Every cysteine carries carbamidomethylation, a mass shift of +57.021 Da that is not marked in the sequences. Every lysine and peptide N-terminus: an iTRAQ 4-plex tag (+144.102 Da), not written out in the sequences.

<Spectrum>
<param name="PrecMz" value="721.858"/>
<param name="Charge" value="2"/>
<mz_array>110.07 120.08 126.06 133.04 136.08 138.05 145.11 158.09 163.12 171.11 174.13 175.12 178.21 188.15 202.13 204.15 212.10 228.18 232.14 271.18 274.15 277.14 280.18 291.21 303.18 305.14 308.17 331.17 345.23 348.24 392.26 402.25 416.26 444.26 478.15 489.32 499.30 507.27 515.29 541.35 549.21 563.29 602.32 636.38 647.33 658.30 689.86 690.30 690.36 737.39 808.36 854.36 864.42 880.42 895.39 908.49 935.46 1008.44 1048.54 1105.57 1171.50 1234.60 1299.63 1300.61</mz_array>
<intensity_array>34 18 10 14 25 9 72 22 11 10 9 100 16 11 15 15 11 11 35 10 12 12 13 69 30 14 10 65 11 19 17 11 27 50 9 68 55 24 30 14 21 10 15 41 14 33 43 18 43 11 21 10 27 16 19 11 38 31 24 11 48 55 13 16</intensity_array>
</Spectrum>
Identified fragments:
- 175.12: y1 +R
- 416.26: y3 +QL
- 563.29: y4 +M[+15.9949]
- 202.13: b1 +G
- 331.17: b2 +E
- 444.26: b3 +L
- 515.29: b4 +A
- 602.32: b5 +S
- 880.42: b7 +YD
- 158.09: y1-17
- 271.18: y2-17
- 499.30: y4-64
- 864.42: y7-64
- 935.46: y8-64
- 1048.54: y9-64
- 174.13: a1
- 303.18: a2
- 689.86: parent-64^2
- 136.08: imm Y
- 145.11: intact tag
- 690.36: parent-64^2 iso1
Sequences that fit:
1. GELASYDM[+15.9949]QLR [near certain]
Modifications: oxidation on M8 | Molecular formula: C58[13C]3H99N16[15N]O21S | Calculated monoisotopic mass: 1441.6993 Da | Share of listed intensity explained: 45% | Bonds covered: 8 of 10 | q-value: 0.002 | Source protein: Isocitrate dehydrogenase [NAD] subunit, mitochondrial (Idh3b, Q91VA7) | Location: 122-132 | Order not shown by the fragments: Y6-D7, Q9-L10

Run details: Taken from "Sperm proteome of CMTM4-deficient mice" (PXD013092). The sample was prepared from Mus musculus. Conditions of this sample: material: sperm; itraq mix: Cmtm4 knockout and wild type. The protease here was trypsin. The instrument was Q Exactive.